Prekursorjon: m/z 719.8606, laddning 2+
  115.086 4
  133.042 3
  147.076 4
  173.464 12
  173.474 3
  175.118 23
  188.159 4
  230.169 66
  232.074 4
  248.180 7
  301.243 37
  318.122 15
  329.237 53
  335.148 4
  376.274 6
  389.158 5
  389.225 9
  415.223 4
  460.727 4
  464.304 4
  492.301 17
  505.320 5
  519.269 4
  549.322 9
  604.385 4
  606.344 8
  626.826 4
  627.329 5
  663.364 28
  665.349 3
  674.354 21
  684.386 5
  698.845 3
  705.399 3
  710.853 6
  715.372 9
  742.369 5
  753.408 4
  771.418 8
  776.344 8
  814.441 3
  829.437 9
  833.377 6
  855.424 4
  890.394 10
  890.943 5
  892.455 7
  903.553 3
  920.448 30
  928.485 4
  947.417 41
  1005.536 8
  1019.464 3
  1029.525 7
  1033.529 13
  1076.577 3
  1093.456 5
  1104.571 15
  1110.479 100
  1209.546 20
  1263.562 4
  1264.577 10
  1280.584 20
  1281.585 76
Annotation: imm. C(cam) = 133.042 | y1 = 175.118 | intact tag = 230.169 | internal-AC(+57.02) = 232.074 | a1 = 301.243 | y2-17 = 318.122 | b1 = 329.237 | y2 = 335.148 | y3-17 = 389.158 | a2 = 464.304 | b2 = 492.301 | y4 = 519.269 | b3 = 549.322 | b4 = 606.344 | b5 = 663.364 | p-18^2 = 710.853 | y7 = 833.377 | y8 = 890.394 | a7 = 892.455 | b7 = 920.448 | y9 = 947.417 | a8 = 1005.536 | b8 = 1033.529 | a9 = 1076.577 | y10-17 = 1093.456 | b9 = 1104.571 | y10 = 1110.479
Likeliest peptide: (+229.16)-VYGGGPC(+57.02)LAC(+57.02)R, high, 99%
Mods: a TMT 6/10/11-plex tag on the N-terminus, carbamidomethylation on C7 and carbamidomethylation on C10 | Elemental formula: C58[13C]4H100N17[15N]O17S2 | Calculated monoisotopic mass: 1437.7060 Da | Precursor error: +0.5 ppm | Cleavages seen: 9 of 10 | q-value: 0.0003 | Source protein: Uncharacterized protein (CTHT_0040450, G0S9Z6) | Order taken from the database: P6-C7

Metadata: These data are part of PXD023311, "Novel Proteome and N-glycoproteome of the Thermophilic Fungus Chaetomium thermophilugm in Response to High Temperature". organism=Thermochaetoides thermophila. Cleavage enzyme: trypsin. Instrument and fragmentation method: Q Exactive Plus, HCD.